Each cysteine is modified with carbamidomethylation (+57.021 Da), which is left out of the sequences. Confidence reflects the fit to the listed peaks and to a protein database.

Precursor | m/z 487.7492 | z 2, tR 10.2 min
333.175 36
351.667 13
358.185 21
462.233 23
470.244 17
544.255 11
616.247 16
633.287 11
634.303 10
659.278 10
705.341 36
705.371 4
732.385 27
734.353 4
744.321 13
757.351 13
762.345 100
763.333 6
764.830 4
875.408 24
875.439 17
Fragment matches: 333.175 -> y3, 470.244 -> y4, 633.287 -> y5, 744.321 -> y6-H2O, 757.351 -> b6, 762.345 -> y6, 875.439 -> y7
Match: VLEYHDAK, secure
Theoretical neutral mass: 973.4869 Da; Explained intensity: 50%; Bond coverage: 6 of 7; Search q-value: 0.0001; Source protein: Fjo24 (fjo24, Q8KRM9); Location: 696-703; Species: Flavobacterium johnsoniae; Observed mass: 973.484 Da

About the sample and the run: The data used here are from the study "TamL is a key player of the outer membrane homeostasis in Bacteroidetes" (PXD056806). Species: Flavobacterium johnsoniae. Experimental condition: medium: CYE medium. Peptides were produced with trypsin as the protease. Instrument | timsTOF Pro.